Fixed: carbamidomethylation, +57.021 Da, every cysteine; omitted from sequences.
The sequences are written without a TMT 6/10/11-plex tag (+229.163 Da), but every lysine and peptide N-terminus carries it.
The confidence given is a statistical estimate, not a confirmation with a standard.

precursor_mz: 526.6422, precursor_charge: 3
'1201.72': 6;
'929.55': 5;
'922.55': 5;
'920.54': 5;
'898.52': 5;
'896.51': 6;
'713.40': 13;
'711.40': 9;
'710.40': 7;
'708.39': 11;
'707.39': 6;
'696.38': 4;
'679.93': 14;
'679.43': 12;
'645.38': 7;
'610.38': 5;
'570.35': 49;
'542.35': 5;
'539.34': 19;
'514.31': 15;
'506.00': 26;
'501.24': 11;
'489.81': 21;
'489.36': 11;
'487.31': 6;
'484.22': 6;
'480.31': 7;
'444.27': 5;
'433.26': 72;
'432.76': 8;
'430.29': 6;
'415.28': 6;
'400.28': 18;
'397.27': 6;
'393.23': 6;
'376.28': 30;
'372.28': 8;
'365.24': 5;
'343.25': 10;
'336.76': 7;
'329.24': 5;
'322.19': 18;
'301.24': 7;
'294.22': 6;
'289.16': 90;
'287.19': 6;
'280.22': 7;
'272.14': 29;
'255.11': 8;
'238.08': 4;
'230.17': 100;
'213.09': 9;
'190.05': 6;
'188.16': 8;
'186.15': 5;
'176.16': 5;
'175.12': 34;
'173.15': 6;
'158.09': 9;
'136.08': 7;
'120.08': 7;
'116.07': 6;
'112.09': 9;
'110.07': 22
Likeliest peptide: YKDLVPDNR
How sure: 0.99
Close rivals: none found
Chemical formula: C65[13C]8H118N16[15N]2O20; Calculated mass: 1576.8979 Da; Organism: Mus musculus; Observed mass: 1576.905 Da
Fragment annotation:
- intact tag, 230.17
- y2, 289.16
- b3^2, 433.26
- y1, 175.12
- y2-NH3, 272.14
- b4^2, 489.81
- b5^2, 539.34
- y6, 713.40
- y4, 501.24
- y1-NH3, 158.09
- Imm-R-NH3, 112.09
- b7^2, 645.38
- Imm-Y, 136.08
- b1, 393.23
- y4-NH3, 484.22
- a1, 365.24

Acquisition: The sample originates from Mus musculus. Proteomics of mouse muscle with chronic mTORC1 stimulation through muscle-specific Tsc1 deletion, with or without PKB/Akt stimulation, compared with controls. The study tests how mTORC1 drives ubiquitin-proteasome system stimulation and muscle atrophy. Sample details: material: skeletal muscle. Enzymatic digestion was performed using trypsin. Tandem mass spectra were obtained on Q Exactive HF.